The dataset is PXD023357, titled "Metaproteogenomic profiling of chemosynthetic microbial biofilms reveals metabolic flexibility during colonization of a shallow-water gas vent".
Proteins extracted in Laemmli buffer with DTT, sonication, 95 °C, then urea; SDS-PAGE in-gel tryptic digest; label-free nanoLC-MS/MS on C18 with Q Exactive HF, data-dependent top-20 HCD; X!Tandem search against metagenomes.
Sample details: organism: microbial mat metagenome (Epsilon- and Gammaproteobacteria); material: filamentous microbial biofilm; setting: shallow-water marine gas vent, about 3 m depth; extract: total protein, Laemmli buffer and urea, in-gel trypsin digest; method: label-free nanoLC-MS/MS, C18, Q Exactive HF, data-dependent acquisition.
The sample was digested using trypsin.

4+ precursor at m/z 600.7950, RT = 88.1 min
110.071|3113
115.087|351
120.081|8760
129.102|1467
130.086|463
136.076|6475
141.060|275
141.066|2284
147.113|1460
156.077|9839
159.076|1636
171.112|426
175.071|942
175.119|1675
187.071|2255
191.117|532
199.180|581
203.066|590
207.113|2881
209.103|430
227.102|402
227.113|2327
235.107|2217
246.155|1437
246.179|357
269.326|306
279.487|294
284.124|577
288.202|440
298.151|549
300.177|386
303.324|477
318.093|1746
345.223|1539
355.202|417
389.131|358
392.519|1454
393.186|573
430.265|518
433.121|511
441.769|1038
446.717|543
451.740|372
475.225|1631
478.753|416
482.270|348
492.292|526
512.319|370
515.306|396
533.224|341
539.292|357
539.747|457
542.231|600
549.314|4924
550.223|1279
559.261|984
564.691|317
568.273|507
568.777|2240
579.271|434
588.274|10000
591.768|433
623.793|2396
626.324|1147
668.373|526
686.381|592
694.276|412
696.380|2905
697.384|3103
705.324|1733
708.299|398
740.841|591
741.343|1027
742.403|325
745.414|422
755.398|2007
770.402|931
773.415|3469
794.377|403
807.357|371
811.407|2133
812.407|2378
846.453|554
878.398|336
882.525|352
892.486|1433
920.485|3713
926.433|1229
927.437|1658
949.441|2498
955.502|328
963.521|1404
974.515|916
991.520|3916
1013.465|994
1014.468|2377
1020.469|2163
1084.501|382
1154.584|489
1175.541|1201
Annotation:
110.071: H immonium
120.081: F immonium
136.076: Y immonium
156.077: y1
159.076: int EG-CO
171.112: int GL
175.071: int SS
187.071: int EG
191.117: b3-H2O^2
207.113: int SF-CO
209.103: y2-H2O
227.102: int PE
227.113: y2
235.107: int SF
284.124: int PEG
298.151: y3
300.177: b5^2
392.519: y12^3
446.717: y9^2
451.740: b8-H2O^2
475.225: y10^2
482.270: y5
512.319: b4
539.292: y6
539.747: y11^2
550.223: int PEGHE
579.271: y12-H2O^2
588.274: y12^2
623.793: y13^2
626.324: y7
668.373: b6-H2O
686.381: b6
705.324: y14^2
740.841: y15^2
741.343: y15^2+i
745.414: a7
755.398: b7-H2O
773.415: b7
892.486: a8
920.485: b8
949.441: y10
963.521: a9
991.520: b9
1154.584: b10
1175.541: y12
Likeliest peptide: LREISSSFAYAPEGHESGLAAAH
Probability correct: 0.99
Alternative assignments: none found
Modified residues: none
Molecular formula: C105H158N30O35
Calculated mass: 2399.1506 Da
Precursor error: +0.1 ppm
Precursor neutral mass: 2399.151 Da